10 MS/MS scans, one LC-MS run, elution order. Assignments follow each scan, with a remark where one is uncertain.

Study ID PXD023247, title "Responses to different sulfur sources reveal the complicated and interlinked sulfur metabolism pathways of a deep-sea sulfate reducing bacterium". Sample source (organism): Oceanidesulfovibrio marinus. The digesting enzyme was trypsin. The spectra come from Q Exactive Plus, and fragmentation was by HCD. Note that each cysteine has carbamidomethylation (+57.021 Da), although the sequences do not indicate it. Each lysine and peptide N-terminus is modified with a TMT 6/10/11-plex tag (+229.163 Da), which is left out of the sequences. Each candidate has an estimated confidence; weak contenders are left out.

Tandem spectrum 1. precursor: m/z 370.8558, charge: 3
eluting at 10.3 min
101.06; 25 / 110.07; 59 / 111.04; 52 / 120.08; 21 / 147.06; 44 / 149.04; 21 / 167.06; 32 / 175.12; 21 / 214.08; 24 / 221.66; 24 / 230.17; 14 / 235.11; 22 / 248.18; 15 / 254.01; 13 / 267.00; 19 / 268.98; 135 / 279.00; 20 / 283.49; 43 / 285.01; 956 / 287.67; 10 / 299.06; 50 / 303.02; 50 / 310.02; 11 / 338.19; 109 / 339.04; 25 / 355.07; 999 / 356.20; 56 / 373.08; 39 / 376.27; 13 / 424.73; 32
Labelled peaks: none made
Sequence: no confident match

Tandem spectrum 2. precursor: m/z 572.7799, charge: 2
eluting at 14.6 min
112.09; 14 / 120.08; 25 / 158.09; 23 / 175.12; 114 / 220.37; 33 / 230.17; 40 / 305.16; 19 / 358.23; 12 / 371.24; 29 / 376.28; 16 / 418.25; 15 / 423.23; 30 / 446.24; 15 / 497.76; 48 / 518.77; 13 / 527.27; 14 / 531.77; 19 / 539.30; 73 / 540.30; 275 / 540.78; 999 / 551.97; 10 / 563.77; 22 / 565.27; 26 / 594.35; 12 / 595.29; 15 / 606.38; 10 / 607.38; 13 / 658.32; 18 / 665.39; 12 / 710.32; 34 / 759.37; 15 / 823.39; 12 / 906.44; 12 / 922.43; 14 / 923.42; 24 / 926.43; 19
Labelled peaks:
m/z 112.09: imm. R-17
m/z 158.09: y1-17
m/z 175.12: y1
m/z 230.17: intact tag
m/z 371.24: y3-64
m/z 540.78: prec-64^2
m/z 563.77: prec-18^2
m/z 595.29: b3
m/z 710.32: b4
m/z 823.39: b5
m/z 906.44: b6-64
Sequence: SYDDIM(ox)R
Estimated probability: 75%

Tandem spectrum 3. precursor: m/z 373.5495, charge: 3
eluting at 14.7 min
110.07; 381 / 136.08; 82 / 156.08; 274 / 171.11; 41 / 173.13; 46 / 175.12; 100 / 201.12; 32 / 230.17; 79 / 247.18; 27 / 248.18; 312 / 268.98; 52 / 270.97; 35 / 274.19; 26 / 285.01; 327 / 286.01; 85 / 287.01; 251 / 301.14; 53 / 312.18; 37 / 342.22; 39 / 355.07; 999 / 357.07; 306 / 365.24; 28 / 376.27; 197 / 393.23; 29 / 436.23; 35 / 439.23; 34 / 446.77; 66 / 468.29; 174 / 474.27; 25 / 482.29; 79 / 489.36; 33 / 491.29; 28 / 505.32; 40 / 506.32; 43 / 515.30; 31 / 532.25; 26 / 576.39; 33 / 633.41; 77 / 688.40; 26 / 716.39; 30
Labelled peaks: none made
Sequence: unidentified

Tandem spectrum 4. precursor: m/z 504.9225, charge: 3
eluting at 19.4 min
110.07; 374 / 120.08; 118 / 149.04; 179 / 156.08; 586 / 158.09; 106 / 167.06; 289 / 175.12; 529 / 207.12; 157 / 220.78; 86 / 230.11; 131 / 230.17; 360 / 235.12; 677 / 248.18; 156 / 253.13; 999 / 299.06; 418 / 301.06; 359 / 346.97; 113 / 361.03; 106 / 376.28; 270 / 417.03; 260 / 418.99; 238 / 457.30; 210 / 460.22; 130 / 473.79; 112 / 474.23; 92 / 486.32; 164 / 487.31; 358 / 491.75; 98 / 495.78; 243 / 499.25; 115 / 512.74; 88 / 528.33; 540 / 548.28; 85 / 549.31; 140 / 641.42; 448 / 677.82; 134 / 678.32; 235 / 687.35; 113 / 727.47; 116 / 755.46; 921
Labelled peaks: none made
Sequence: unassigned

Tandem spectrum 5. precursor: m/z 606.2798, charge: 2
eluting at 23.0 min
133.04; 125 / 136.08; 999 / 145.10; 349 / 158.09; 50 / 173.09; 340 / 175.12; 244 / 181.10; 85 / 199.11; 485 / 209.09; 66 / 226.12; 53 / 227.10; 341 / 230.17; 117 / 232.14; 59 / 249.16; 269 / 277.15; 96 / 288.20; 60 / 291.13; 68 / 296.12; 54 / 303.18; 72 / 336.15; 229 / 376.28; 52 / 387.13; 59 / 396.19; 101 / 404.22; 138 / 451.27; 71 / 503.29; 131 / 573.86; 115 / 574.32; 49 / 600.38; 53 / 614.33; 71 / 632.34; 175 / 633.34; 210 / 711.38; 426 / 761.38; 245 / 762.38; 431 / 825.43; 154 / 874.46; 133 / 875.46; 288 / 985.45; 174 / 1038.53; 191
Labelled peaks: none made
Sequence: unidentified

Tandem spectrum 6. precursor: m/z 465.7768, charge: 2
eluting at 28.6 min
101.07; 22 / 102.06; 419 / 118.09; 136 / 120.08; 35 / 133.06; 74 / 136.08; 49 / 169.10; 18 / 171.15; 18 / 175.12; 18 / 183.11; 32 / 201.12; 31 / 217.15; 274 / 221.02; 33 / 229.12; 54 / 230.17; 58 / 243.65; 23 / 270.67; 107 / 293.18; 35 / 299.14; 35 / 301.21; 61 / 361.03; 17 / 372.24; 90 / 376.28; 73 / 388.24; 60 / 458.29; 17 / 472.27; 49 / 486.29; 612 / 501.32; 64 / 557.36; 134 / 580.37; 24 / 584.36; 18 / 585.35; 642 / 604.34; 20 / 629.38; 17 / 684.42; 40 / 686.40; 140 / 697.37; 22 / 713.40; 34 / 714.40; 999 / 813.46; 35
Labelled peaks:
m/z 102.06: imm. E
m/z 118.09: y1
m/z 201.12: internal-VE-28
m/z 217.15: y2
m/z 229.12: internal-VE
m/z 230.17: intact tag
m/z 301.21: b1
m/z 372.24: b2
m/z 458.29: a3
m/z 486.29: b3
m/z 557.36: a4
m/z 585.35: b4
m/z 686.40: a5
m/z 697.37: b5-17
m/z 714.40: b5
m/z 813.46: b6
Sequence: AANVEVV
Estimated probability: 90%
Precursor error: +0.6 ppm; Share of listed intensity explained: 80%

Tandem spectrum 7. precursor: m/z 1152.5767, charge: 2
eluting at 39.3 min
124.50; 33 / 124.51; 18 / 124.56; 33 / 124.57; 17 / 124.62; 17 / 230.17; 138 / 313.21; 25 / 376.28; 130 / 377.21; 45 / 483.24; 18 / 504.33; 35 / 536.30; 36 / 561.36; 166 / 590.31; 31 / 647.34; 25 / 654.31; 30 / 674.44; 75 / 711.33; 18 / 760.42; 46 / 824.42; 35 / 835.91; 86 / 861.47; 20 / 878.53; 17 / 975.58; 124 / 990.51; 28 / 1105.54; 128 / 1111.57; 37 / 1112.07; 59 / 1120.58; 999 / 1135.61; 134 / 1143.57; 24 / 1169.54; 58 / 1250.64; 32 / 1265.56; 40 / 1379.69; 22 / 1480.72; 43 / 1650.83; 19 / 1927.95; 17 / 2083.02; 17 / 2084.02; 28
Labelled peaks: none made
Sequence: not identified

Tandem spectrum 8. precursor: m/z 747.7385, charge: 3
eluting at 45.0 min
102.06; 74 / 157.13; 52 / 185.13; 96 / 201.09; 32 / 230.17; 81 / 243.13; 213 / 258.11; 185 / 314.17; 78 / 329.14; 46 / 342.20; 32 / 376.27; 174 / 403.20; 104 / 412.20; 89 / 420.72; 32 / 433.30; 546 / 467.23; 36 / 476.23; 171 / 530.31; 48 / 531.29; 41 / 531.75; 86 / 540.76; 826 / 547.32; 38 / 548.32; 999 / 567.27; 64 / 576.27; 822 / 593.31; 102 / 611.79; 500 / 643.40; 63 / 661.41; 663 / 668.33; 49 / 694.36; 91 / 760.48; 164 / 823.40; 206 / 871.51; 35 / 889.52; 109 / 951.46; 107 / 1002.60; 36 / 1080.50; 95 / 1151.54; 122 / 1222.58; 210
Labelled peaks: none made
Sequence: not identified

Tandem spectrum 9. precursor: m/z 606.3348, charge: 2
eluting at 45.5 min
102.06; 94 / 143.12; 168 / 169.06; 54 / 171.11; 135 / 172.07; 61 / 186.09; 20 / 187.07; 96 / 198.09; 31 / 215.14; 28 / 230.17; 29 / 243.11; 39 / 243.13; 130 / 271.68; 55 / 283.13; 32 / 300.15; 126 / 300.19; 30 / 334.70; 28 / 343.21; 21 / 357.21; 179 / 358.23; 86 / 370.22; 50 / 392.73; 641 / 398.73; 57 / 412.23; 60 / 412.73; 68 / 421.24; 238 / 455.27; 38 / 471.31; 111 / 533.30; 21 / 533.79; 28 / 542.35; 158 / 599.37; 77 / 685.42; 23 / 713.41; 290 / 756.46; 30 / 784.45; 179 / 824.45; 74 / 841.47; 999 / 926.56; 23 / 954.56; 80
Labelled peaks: none made
Sequence: none found

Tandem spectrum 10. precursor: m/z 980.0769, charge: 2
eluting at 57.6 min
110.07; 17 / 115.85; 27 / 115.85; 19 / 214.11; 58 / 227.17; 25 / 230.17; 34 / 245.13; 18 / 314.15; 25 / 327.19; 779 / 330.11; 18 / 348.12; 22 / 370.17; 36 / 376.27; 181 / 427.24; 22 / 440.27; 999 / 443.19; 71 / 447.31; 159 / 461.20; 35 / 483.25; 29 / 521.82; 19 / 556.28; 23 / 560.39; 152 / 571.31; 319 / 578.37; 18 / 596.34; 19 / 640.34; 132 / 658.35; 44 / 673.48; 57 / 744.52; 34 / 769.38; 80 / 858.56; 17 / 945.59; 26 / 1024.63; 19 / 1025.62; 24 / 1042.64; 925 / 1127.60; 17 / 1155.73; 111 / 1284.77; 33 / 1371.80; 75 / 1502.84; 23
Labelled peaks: none made
Sequence: no reliable match